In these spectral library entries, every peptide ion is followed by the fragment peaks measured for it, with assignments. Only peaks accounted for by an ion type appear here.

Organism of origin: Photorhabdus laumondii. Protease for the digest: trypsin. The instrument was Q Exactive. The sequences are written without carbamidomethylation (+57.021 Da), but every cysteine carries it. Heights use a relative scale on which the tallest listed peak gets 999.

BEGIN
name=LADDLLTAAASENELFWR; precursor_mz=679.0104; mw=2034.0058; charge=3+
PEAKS
1222.586 : 264 "y10"
1151.549 : 534 "y9"
1134.528 : 151 "y9-NH3"
1080.512 : 976 "y8"
1063.489 : 217 "y8-NH3"
993.481 : 446 "y7"
976.457 : 164 "y7-NH3"
864.437 : 995 "y6"
813.435 : 248 "b8"
795.422 : 207 "b8-H2O"
750.395 : 438 "y5"
724.388 : 305 "b7-H2O"
621.352 : 847 "y4"
528.270 : 348 "b5"
508.267 : 999 "y3"
500.272 : 169 "a5"
415.182 : 366 "b4"
361.199 : 648 "y2"
344.140 : 182 "DDL internal"
302.098 : 162 "ADD internal"
185.129 : 360 "b2"
175.119 : 500 "y1"
157.134 : 412 "a2"
END
Confidence: secure, 99%

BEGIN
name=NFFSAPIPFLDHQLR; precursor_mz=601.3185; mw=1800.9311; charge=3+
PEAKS
1235.693 : 124 "y10"
1138.636 : 52 "y9"
1025.554 : 999 "y8"
928.501 : 103 "y7"
781.433 : 140 "y6"
668.347 : 126 "y5"
653.868 : 42 "y11(2+)"
618.349 : 111 "y10(2+)"
569.823 : 42 "y9(2+)"
553.322 : 230 "y4"
513.281 : 831 "y8(2+)"
473.239 : 49 "PFLD internal"
464.754 : 53 "y7(2+)"
416.264 : 34 "y3"
409.187 : 142 "b3"
403.199 : 37 "FSAP internal"
392.158 : 39 "b3-NH3"
358.212 : 35 "IPF internal"
262.119 : 211 "b2"
256.129 : 133 "SAP internal"
245.129 : 83 "PF internal"
245.093 : 33 "b2-NH3"
234.124 : 769 "a2"
217.133 : 98 "PF-CO internal"
211.144 : 138 "PI internal"
183.150 : 375 "PI-CO internal"
175.119 : 45 "y1"
169.098 : 73 "AP internal"
END
Confidence: secure, 99%

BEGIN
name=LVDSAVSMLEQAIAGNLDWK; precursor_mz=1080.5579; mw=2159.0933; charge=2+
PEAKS
1674.857 : 284 "y15"
1575.787 : 844 "y14"
1558.768 : 91 "y14-NH3"
1488.755 : 307 "y13"
1357.714 : 522 "b13"
1244.628 : 699 "b12"
1226.612 : 134 "b12-H2O"
1115.587 : 284 "y10"
1098.560 : 181 "y10-NH3"
987.527 : 419 "y9"
916.489 : 517 "b9"
803.405 : 999 "b8"
785.388 : 145 "b8-H2O"
732.368 : 655 "y6"
675.347 : 137 "y5"
654.348 : 98 "b7-H2O"
585.324 : 185 "b6"
561.304 : 145 "y4"
486.257 : 500 "b5"
468.246 : 270 "b5-H2O"
458.264 : 106 "a5"
448.220 : 245 "y3"
415.220 : 102 "b4"
373.172 : 281 "VDSA internal"
333.193 : 422 "y2"
328.188 : 172 "b3"
274.103 : 136 "DSA internal"
258.145 : 83 "SAV internal"
256.093 : 131 "DSA-H2O internal"
213.160 : 145 "b2"
185.165 : 187 "a2"
END
Confidence: secure, 99%

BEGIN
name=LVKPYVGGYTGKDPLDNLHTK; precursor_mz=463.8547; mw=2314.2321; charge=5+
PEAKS
1052.539 : 316 "y9"
937.511 : 792 "y8"
857.944 : 289 "y16(2+)"
840.460 : 165 "y7"
808.409 : 487 "y15(2+)"
727.373 : 999 "y6"
710.352 : 147 "y6-NH3"
709.361 : 148 "y6-H2O"
669.855 : 590 "y12(2+)"
659.337 : 297 "y18(3+) iso1"
659.005 : 188 "y18(3+)"
619.331 : 312 "y11(2+)"
612.347 : 463 "y5"
601.371 : 442 "b5"
498.306 : 171 "y4"
469.260 : 425 "y8(2+)"
402.199 : 400 "TGKD internal"
389.220 : 330 "KPY internal"
385.220 : 375 "y3"
367.208 : 169 "y3-H2O"
360.192 : 177 "PYV internal"
301.151 : 174 "GKD internal"
261.124 : 661 "PY internal"
248.161 : 326 "y2"
233.129 : 753 "PY-CO internal"
228.171 : 185 "VK internal"
213.160 : 223 "b2"
186.124 : 246 "GK internal"
185.165 : 747 "a2"
END
Confidence: secure, 99%